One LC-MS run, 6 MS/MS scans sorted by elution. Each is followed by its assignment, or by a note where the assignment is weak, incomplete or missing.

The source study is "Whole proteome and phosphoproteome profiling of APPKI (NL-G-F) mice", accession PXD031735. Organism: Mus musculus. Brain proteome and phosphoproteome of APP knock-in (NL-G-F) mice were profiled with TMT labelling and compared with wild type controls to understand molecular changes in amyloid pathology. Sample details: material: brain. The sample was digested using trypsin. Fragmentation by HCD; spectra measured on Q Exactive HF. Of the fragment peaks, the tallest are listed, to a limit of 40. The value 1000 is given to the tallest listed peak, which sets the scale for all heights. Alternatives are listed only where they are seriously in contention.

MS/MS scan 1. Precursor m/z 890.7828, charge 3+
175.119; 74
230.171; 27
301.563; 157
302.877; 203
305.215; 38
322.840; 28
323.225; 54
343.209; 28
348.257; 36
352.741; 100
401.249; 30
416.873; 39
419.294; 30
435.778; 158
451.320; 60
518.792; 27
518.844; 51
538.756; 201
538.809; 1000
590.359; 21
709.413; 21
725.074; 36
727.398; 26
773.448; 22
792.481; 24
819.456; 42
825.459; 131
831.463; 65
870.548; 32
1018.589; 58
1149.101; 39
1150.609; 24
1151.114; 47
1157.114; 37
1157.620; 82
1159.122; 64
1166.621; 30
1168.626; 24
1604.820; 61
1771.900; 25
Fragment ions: 175.119 [y1], 352.741 [y3++], 590.359 [b2], 1018.589 [b6], 870.548 [y5-H3PO4], 435.778 [y5-H3PO4++], 773.448 [b4-NH3], 1604.820 [b12-H3PO4], 305.215 [intact tag]
First choice: [+304.2071]-RETVVESQSSQS[+79.9663]PS[+79.9663]PK[+304.2071]R - 75% / [+304.2071]-RETVVESQSS[+79.9663]QSPS[+79.9663]PK[+304.2071]R - 5% / [+304.2071]-RETVVESQS[+79.9663]SQSPS[+79.9663]PK[+304.2071]R - 5%
Localization is not certain.
Precursor neutral mass: 2669.327 Da

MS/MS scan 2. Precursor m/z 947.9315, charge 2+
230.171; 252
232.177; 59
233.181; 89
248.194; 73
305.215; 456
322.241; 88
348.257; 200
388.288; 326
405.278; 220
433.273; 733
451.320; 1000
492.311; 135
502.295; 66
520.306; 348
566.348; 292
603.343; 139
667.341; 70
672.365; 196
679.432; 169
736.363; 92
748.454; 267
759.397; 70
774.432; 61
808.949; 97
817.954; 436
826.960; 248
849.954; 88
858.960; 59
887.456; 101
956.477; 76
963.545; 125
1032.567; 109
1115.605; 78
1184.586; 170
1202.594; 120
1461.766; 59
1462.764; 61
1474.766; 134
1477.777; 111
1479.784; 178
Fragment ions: 451.320 [y1], 566.348 [y2], 679.432 [y3], 433.273 [b1], 520.306 [b2], 667.341 [b3], 748.454 [y4-H3PO4], 956.477 [y5-H2O], 963.545 [y6-H3PO4], 502.295 [b2-H2O], 603.343 [b3-CH4SO], 736.363 [b4-H3PO4], 405.278 [a1], 492.311 [a2], 305.215 [intact tag]
First choice: [+304.2071]-QSM[+15.9949]S[+79.9663]SQS[+79.9663]LDK[+304.2071] - 95%
Elemental formula: C59[13C]14H127N15[15N]4O32P2S | Precursor neutral mass: 1893.848 Da | Stretches of unproven order: S4-S7

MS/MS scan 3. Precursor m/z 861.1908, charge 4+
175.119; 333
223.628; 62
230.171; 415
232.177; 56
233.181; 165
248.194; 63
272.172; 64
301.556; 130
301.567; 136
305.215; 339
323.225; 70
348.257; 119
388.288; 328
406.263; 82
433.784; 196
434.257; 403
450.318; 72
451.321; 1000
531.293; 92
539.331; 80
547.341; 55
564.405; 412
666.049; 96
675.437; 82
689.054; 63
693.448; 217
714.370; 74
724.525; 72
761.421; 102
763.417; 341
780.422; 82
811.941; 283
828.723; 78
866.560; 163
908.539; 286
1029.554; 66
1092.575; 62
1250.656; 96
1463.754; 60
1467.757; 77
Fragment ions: 451.321 [y1], 564.405 [y2], 693.448 [y3], 908.539 [y5], 434.257 [b1], 866.560 [b2], 433.784 [b2++], 539.331 [b4++], 675.437 [y3-H2O], 1250.656 [y9-H3PO4], 406.263 [a1], 305.215 [intact tag]
First choice: [+304.2071]-EK[+304.2071]PNSGGTK[+304.2071]S[+79.9663]DSAS[+79.9663]DSQEIK[+304.2071] - 20% / [+304.2071]-EK[+304.2071]PNS[+79.9663]GGTK[+304.2071]SDSAS[+79.9663]DSQEIK[+304.2071] - 20% / [+304.2071]-EK[+304.2071]PNSGGT[+79.9663]K[+304.2071]SDSAS[+79.9663]DSQEIK[+304.2071] - 10% / [+304.2071]-EK[+304.2071]PNS[+79.9663]GGTK[+304.2071]SDS[+79.9663]ASDSQEIK[+304.2071] - 10%
Localization is not certain.
Precursor neutral mass: 3440.734 Da

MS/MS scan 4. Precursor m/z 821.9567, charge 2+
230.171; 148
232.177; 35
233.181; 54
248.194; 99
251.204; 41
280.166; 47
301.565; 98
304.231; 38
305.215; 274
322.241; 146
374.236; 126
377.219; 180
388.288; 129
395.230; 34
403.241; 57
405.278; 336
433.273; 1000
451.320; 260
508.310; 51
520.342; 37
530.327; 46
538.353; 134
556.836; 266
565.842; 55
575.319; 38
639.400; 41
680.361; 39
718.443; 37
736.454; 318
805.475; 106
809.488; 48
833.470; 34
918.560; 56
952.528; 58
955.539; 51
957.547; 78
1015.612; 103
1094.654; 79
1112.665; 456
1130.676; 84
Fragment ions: 451.320 [y1], 538.353 [y2], 639.400 [y3], 736.454 [y4], 433.273 [b1], 530.327 [b2], 520.342 [y2-H2O], 718.443 [y4-H2O], 805.475 [y5-H3PO4], 403.241 [y5-H3PO4++], 918.560 [y6-H3PO4], 1015.612 [y7-H3PO4], 508.310 [y7-H3PO4++], 1112.665 [y8-H3PO4], 556.836 [y8-H3PO4++], 809.488 [b5-H3PO4], 405.278 [a1], 305.215 [intact tag]
First choice: [+304.2071]-QPPIS[+79.9663]PTSK[+304.2071] - 99%
Elemental formula: C58[13C]14H122N13[15N]4O23P | Precursor neutral mass: 1641.899 Da | Stretches of unproven order: P3-S5

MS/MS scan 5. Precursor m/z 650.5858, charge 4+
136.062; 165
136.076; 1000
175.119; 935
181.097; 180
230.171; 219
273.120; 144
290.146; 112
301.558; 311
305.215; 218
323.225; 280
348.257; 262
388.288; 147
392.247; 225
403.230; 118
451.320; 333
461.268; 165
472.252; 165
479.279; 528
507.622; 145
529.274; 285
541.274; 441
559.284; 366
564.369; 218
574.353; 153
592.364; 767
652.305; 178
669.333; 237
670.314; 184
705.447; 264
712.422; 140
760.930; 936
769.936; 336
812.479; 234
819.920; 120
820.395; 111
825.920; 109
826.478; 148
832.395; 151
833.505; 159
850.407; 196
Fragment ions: 175.119 [y1], 290.146 [y2], 403.230 [y3], 392.247 [b1], 479.279 [b2], 592.364 [b3], 705.447 [b4], 833.505 [b5], 769.936 [b11++], 826.478 [b12++], 273.120 [y2-NH3], 472.252 [y4-H3PO4], 559.284 [y5-H3PO4], 850.407 [y7-H3PO4], 461.268 [b2-H2O], 574.353 [b3-H2O], 760.930 [b11-H2O++], 564.369 [a3], 136.076 [Y immonium], 305.215 [intact tag]
First choice: [+304.2071]-SSILQHERPVSIYQSS[+79.9663]IDR - 90% / [+304.2071]-SSILQHERPVSIYQS[+79.9663]SIDR - 10%
Localization is not certain.
Elemental formula: C103[13C]7H181N30[15N]2O38P | Precursor neutral mass: 2598.314 Da | Stretches of unproven order: H6-S11, Y13-S16

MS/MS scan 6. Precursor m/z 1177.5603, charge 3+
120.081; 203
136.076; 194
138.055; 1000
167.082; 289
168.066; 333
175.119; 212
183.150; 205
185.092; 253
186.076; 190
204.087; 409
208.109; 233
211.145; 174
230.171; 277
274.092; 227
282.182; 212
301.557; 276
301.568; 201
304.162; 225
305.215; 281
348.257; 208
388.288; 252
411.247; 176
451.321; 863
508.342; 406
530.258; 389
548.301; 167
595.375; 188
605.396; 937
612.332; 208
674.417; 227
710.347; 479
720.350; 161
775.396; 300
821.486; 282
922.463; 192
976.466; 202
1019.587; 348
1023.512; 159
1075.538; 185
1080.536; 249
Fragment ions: 451.321 [y1], 508.342 [y2], 605.396 [y3], 612.332 [b3], 775.396 [b4], 922.463 [b5], 1023.512 [b6], 1080.536 [b7], 674.417 [y4-H3PO4], 821.486 [y5-H3PO4], 411.247 [y5-H3PO4++], 1019.587 [y7-H3PO4], 120.081 [F immonium], 136.076 [Y immonium], 305.215 [intact tag]
First choice: [+304.2071]-GYSYFTGSS[+79.9663]PPLSPSTPSESPTFS[+79.9663]PGK[+304.2071] - 30% / [+304.2071]-GYSYFTGSSPPLSPSTPSES[+79.9663]PTFS[+79.9663]PGK[+304.2071] - 25% / [+304.2071]-GYSYFTGSSPPLS[+79.9663]PSTPSESPTFS[+79.9663]PGK[+304.2071] - 15% / [+304.2071]-GYSYFTGSSPPLSPST[+79.9663]PSESPTFS[+79.9663]PGK[+304.2071] - 10%
Localization is not certain.
Precursor neutral mass: 3529.659 Da